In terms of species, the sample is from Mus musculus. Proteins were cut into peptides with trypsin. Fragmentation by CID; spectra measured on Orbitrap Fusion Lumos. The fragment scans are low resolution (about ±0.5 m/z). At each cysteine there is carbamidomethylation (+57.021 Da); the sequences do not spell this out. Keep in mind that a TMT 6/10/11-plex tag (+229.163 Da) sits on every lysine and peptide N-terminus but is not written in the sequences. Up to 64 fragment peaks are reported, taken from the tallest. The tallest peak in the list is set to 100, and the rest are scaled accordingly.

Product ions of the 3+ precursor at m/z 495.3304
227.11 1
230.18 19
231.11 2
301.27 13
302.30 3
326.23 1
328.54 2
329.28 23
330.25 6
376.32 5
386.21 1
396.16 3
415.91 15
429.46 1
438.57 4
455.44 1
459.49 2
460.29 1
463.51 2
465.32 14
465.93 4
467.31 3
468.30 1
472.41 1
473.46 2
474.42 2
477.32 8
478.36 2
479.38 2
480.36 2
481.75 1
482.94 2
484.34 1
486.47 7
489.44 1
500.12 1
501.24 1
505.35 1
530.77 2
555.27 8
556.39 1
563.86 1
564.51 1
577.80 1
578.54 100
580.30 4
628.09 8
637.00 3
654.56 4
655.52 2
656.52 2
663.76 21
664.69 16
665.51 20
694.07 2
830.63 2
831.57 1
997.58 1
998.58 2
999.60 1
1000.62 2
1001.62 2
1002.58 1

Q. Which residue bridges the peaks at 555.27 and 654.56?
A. A gap of 99.29 fits valine (V), residue mass 99.07.

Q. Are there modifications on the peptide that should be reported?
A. Nope.

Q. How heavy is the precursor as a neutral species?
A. The calculation (m/z − 1.00728) × 3 returns 1482.969 Da.

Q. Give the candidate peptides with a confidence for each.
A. VPEVPKK
Assignment confidence: probable
Alternative assignments: none

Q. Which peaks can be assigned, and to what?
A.
m/z 301.27: a1
m/z 329.28: b1
m/z 376.32: y1
m/z 415.91: y3²⁺
m/z 465.32: y4²⁺
m/z 555.27: b3
m/z 556.39: b3 13C
m/z 578.54: y6²⁺
m/z 654.56: b4
m/z 655.52: b4 13C
m/z 830.63: y3
m/z 831.57: y3 13C

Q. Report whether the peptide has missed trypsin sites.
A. The count is 1, after K6.

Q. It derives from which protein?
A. Titin (Ttn, A2ASS6), residues 10908 to 10914.